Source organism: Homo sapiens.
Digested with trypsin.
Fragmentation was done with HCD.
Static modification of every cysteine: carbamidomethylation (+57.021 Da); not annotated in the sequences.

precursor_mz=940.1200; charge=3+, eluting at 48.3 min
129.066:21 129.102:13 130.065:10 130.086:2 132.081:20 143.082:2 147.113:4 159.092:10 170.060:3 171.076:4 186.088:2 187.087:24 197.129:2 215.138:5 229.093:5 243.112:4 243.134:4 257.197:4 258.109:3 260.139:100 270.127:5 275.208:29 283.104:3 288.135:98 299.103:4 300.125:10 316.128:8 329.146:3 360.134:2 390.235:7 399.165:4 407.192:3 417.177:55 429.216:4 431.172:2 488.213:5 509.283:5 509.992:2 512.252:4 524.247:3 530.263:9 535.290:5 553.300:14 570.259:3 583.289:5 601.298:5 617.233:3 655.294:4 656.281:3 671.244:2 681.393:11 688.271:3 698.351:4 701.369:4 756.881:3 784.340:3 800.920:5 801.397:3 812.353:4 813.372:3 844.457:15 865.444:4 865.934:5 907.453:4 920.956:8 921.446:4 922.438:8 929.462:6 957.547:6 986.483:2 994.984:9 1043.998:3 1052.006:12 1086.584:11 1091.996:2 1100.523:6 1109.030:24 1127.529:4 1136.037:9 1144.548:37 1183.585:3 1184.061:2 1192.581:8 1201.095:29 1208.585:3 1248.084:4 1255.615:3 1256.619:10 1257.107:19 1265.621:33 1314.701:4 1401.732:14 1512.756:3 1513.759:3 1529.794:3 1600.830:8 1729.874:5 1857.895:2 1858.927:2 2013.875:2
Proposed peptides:
1. TWELANNMQEAQSIDEIYKYDKK via the M+1 peak - strong
Theoretical neutral mass: 2816.3327 Da; Bond coverage: 20 of 22; Protein: COP9 signalosome complex subunit 5 (COPS5, Q92905); Location: 12-34; Observed mass: 2817.338 Da (M+1 peak)
What each peak is:
147.113	y1
275.208	y2
390.235	y3
553.300	y4
681.393	y5
844.457	y6
957.547	y7
1086.584	y8
1314.701	y10
1401.732	y11
701.369	y11 2+
1529.794	y12
1600.830	y13
800.920	y13 2+
1729.874	y14
865.444	y14 2+
929.462	y15 2+
994.984	y16 2+
1052.006	y17 2+
1109.030	y18 2+
1144.548	y19 2+
1201.095	y20 2+
1265.621	y21 2+
288.135	b2
417.177	b3
530.263	b4
601.298	b5
129.102	y1-H2O
130.086	y1-NH3
257.197	y2-H2O
535.290	y4-H2O
1512.756	y12-NH3
756.881	y12-NH3 2+
920.956	y15-NH3 2+
986.483	y16-NH3 2+
1100.523	y18-NH3 2+
1136.037	y19-NH3 2+
1192.581	y20-NH3 2+
1256.619	y21-H2O 2+
1257.107	y21-NH3 2+
270.127	b2-H2O
399.165	b3-H2O
512.252	b4-H2O
583.289	b5-H2O
812.353	b7-NH3
260.139	a2
186.088	internal AN
215.138	internal EL-CO
229.093	internal NN
243.134	internal EL
258.109	internal QE
316.128	internal WE
329.146	internal QEA
360.134	internal NNM
407.192	internal KYD
429.216	internal WEL
431.172	internal ANNM
570.259	internal YKYD
159.092	imm. W
1513.759	y12-NH3 isotope